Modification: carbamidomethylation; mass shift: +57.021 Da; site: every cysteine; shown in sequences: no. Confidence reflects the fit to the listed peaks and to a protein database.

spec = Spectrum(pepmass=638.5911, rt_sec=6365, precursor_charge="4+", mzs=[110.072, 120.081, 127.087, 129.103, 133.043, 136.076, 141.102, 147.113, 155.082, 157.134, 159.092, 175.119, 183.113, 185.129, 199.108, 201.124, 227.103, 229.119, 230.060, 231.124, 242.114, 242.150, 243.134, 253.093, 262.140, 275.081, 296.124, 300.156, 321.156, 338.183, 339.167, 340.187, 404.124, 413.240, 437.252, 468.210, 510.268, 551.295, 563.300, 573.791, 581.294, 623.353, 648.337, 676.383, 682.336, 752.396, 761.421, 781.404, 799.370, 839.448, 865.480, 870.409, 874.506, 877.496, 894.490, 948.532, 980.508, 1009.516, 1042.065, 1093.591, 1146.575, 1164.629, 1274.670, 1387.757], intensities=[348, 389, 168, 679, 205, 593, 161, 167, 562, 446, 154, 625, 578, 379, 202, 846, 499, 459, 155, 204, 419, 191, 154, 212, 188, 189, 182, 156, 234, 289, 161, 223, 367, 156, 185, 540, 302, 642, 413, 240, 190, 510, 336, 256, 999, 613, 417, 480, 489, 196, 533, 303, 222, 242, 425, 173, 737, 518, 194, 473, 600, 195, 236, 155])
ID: LDPGSPELQQVLKHDLVMNVYR [high, 99%]
Formula: C113H183N31O34S
Calculated monoisotopic mass: 2550.3264 Da
Bond coverage: 12 of 21
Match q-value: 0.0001
Protein's organism: Mus musculus
Order taken from the database: L1-D2, P3-V11
Annotated peaks: 175.119: y(1)+ +R, 338.183: y(2)+ +Y, 437.252: y(3)+ +V, 551.295: y(4)+ +N, 682.336: y(5)+ +M, 781.404: y(6)+ +V, 894.490: y(7)+ +L, 1009.516: y(8)+ +D, 1146.575: y(9)+ +H, 573.791: y(9)++, 1274.670: y(10)+ +K, 1387.757: y(11)+ +L, 229.119: b(2)+ +LD, 321.156: y(2)-NH3+, 201.124: a(2)+, 242.114: int. PGS, 339.167: int. PGSP, 340.187: int. PEL, 468.210: int. PGSPE, 581.294: int. PGSPEL, 110.072: immonium H, 136.076: immonium Y
Looks chimeric with: LALDIEIATYR [z=2] - 185.129: b(2)+, 413.240: b(4)+, 510.268: y(4)+, 623.353: y(5)+, 752.396: y(6)+, 865.480: y(7)+, 980.508: y(8)+, 1093.591: y(9)+, 1164.629: y(10)+

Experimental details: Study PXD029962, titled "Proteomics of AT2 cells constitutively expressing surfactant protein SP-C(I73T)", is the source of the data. Source species: Mus musculus. Recorded for this sample: strain: C57BL/6J; material: isolated lung alveolar type 2 cells; genotype: Sftpc I73T knock-in with Emc3 deletion in AT2 cells (I73T/CreERT;Emc3 flox/flox). The proteins had been digested by trypsin. Acquisition: HCD on Q Exactive HF.